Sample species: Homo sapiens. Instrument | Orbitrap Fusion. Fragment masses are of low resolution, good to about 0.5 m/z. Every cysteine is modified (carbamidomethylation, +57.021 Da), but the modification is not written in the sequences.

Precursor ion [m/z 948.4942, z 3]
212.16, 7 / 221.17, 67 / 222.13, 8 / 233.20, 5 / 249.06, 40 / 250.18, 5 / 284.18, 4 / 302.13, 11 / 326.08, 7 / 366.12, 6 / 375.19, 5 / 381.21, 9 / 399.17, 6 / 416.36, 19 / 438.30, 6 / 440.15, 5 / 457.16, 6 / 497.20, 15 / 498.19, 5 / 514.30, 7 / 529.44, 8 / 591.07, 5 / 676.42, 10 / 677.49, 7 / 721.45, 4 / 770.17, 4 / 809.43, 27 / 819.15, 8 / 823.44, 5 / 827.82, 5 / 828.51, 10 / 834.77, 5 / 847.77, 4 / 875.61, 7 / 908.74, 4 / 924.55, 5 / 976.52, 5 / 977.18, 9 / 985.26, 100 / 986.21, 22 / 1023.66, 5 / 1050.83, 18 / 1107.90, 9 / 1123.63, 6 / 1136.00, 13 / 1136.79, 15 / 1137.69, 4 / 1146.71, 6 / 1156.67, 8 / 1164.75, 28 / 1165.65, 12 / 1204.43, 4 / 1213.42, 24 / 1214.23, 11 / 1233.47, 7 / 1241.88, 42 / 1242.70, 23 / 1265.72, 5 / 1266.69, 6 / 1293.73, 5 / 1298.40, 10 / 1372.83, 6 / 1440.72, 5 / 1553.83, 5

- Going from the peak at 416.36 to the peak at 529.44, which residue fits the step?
  For a gap of 113.08, the match is leucine or isoleucine (L/I), with residue mass 113.08.

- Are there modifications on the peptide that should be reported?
  Yes, as follows: a heavy SILAC label on R14 and a heavy SILAC label on K26.

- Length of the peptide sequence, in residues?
  Its length is 26 residues.

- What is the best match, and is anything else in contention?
  TFIGPGGNMPGYLR[Label:13C(6)15N(4)]PETAQGIFLNFK[Label:13C(6)15N(2)] (prob. 0.99)

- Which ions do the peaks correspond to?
  221.17 a(2); 249.06 b(2); 284.18 y(2)-H2O; 302.13 y(2); 399.17 y(3)-NH3; 416.36 y(3); 529.44 y(4); 676.42 y(5); 770.17 y(13)++; 809.43 y(22)+++; 828.51 y(7)-H2O or y(23)+++; 985.26 y(17)++; 1050.83 y(18)++; 1107.90 y(19)++; 1136.00 y(20)++; 1146.71 y(10); 1164.75 y(21)++; 1213.42 y(22)++; 1241.88 y(23)++; 1298.40 y(24)++; 1372.83 y(12)